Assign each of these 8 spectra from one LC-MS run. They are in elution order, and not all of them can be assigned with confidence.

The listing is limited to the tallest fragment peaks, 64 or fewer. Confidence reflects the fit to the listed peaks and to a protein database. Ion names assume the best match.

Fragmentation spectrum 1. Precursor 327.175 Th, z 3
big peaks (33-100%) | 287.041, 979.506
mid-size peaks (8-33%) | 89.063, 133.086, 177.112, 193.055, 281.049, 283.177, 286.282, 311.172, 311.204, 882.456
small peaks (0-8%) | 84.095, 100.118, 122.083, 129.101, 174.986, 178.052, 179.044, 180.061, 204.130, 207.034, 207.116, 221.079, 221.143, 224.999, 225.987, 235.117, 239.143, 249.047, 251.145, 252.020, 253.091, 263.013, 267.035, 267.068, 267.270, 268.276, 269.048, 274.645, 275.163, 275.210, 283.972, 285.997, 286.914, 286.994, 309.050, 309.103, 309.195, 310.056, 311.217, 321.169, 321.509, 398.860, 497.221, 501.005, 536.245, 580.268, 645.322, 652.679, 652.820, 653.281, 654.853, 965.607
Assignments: no ion series assigned
ID: no reliable match

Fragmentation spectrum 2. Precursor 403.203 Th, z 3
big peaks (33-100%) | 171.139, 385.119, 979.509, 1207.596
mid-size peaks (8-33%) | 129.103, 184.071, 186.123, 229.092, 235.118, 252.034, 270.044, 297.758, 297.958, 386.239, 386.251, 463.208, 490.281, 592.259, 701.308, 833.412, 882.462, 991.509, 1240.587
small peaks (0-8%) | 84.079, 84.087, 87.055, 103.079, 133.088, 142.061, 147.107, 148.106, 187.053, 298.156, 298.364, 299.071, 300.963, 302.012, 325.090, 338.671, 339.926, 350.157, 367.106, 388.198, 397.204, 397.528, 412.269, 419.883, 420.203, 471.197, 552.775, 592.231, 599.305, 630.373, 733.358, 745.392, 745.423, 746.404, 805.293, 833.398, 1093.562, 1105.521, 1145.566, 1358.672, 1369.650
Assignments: {"412.269": "y3", "630.373": "y5", "745.392": "y6", "882.462": "y7", "979.509": "y8", "1093.562": "y9", "229.092": "b2", "463.208": "b4", "129.103": "y1-H2O", "87.055": "a1", "298.156": "a3", "397.204": "parent-H2O^3+", "397.528": "parent-NH3^3+", "1207.596": "parent", "471.197": "HDFA internal"}
ID: (cam)-GNPHDFAHKK [0.85]
Elemental formula: C53H78N18O15
Calculated monoisotopic mass: 1206.5894 Da
Residues the ladder does not order: F6-A7, H8-K10

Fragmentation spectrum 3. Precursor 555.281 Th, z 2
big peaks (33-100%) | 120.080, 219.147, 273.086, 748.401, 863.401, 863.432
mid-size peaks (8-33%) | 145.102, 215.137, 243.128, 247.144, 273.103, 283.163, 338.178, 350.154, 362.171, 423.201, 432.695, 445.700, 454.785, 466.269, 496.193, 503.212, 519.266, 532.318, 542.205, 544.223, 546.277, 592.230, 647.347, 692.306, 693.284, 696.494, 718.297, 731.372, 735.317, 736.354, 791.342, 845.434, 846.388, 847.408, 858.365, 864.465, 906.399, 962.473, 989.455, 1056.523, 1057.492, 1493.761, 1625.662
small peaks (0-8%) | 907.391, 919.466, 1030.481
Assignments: {"532.318": "y4", "647.347": "y5", "748.401": "y6", "863.432": "y7", "247.144": "b2", "362.171": "b3", "731.372": "y6-NH3", "846.388": "y7-NH3", "423.201": "y7-H2O^2+", "219.147": "a2", "546.277": "parent-H2O^2+", "120.080": "immonium F"}
ID: FVDTN(deam)TQRK [0.95]
Elemental formula: C47H76N14O17
Calculated monoisotopic mass: 1108.5513 Da
Residues the ladder does not order: F1-V2, T6-K9

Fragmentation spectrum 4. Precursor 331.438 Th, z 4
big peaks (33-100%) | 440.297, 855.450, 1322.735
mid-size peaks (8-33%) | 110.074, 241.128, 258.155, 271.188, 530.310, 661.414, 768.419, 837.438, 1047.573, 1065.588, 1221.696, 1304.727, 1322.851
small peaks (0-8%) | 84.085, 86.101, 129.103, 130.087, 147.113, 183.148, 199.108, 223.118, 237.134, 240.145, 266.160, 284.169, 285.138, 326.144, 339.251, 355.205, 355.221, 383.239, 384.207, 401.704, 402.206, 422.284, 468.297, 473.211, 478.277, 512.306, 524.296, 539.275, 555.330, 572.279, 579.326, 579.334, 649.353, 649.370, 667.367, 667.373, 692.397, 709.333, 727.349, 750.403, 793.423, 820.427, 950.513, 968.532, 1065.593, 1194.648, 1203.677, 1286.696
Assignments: {"147.113": "y1", "284.169": "y2", "383.239": "y3", "530.310": "y4", "667.367": "y5", "768.419": "y6", "855.450": "y7", "968.532": "y8", "1065.588": "y9", "1221.696": "y10", "258.155": "b2", "355.205": "b3", "468.297": "b4", "555.330": "b5", "793.423": "b7", "129.103": "y1-H2O", "130.087": "y1-NH3", "266.160": "y2-H2O", "750.403": "y6-H2O", "837.438": "y7-H2O", "950.513": "y8-H2O", "1047.573": "y9-H2O", "524.296": "y9-H2O^2+", "1203.677": "y10-H2O", "240.145": "b2-H2O", "241.128": "b2-NH3", "440.297": "a4", "1322.735": "parent", "237.134": "VH internal", "326.144": "STH internal", "473.211": "STHF internal", "110.074": "immonium H"}
ID: TRPLSTHFVHK [0.75]

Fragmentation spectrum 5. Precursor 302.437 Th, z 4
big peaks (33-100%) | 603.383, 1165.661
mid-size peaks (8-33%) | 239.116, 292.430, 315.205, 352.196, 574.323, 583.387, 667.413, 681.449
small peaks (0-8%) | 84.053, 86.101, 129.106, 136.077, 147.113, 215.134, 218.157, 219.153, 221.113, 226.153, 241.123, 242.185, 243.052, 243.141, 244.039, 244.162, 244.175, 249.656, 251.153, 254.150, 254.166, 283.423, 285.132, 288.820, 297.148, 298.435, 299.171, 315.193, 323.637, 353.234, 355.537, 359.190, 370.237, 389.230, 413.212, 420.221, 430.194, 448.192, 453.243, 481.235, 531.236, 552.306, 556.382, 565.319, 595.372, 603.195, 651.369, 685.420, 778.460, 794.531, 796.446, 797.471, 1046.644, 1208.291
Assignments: {"147.113": "y1", "681.449": "y5", "794.531": "y6", "299.171": "b3", "413.212": "b4", "242.185": "y2-H2O"}
ID: VAQNIVH(cam)KLK [0.25] or VAQNIVHK(cam)LK [0.10]

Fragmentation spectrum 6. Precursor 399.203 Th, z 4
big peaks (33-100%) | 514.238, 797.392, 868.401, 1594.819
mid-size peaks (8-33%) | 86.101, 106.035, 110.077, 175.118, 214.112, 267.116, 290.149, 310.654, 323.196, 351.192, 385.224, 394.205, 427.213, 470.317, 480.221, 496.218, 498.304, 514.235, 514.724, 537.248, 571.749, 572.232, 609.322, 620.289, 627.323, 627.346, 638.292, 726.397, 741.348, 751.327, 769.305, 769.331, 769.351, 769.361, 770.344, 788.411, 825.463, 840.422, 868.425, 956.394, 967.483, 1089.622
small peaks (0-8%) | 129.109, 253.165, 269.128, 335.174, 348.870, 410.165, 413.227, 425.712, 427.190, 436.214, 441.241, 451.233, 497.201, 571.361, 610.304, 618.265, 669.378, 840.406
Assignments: {"175.118": "y1", "290.149": "y2", "427.213": "y3", "514.238": "y4", "627.323": "y5", "726.397": "y6", "825.463": "y7", "413.227": "y7^2+", "351.192": "b2", "537.248": "b4", "269.128": "b4^2+", "638.292": "b5", "769.351": "b6", "868.401": "b7", "967.483": "b8", "496.218": "y4-H2O", "497.201": "y4-NH3", "609.322": "y5-H2O", "610.304": "y5-NH3", "620.289": "b5-H2O", "310.654": "b5-H2O^2+", "751.327": "b6-H2O", "323.196": "a2", "741.348": "a6", "840.422": "a7"}
ID: (cam)-RHEGTMVVISHDR [0.60] or RH(cam)EGTMVVISHDR [0.15]

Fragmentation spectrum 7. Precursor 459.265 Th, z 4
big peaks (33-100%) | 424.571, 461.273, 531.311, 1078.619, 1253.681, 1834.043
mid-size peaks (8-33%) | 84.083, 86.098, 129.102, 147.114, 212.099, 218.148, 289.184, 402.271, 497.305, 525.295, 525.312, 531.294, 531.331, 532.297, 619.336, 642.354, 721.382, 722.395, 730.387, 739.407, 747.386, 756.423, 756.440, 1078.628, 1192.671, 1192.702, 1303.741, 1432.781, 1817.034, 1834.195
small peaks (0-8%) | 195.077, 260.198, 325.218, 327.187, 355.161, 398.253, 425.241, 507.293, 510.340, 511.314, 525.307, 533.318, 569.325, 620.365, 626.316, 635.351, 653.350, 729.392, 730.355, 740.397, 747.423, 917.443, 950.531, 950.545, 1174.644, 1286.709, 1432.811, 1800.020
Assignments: {"147.114": "y1", "218.148": "y2", "289.184": "y3", "402.271": "y4", "531.311": "y5", "756.423": "y7", "569.325": "y15^3+", "325.218": "b3", "510.340": "b4", "1078.628": "b9", "1303.741": "b11", "1432.781": "b12", "129.102": "y1-H2O", "642.354": "y6-NH3", "739.407": "y7-NH3", "1286.709": "b11-NH3", "1834.043": "parent", "355.161": "PQE internal", "86.098": "immonium L/I"}
ID: KPVK(cam)PVKEDPQELAAK [0.35] or (cam)-KPVKPVKEDPQELAAK [0.25] or K(cam)PVKPVKEDPQELAAK [0.10]

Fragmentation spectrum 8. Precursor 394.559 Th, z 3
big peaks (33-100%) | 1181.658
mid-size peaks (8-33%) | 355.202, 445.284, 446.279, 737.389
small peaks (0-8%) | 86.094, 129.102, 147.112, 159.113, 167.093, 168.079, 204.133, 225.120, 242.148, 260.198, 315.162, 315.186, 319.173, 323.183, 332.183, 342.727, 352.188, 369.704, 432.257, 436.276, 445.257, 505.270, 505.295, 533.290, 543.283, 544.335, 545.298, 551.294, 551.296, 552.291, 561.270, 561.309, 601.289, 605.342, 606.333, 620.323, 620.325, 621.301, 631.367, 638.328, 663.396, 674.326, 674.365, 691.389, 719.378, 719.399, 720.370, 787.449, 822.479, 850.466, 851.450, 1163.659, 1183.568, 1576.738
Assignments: {"147.112": "y1", "204.133": "y2", "445.284": "y4", "544.335": "y5", "631.367": "y6", "323.183": "b2", "551.294": "b4", "638.328": "b5", "737.389": "b6", "850.466": "b7", "129.102": "y1-H2O", "315.162": "y3-NH3", "533.290": "b4-H2O", "620.323": "b5-H2O", "621.301": "b5-NH3", "719.378": "b6-H2O", "720.370": "b6-NH3", "167.093": "a1", "822.479": "a7", "1181.658": "parent", "86.094": "immonium L/I"}
ID: (cam)-HKIDSVIQGK [0.50] or H(cam)KIDSVIQGK [0.15] or HK(cam)IDSVIQGK [0.10]

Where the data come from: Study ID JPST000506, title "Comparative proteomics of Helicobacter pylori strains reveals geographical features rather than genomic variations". Conditions of this sample: organism: Helicobacter pylori. Protein cleavage by trypsin.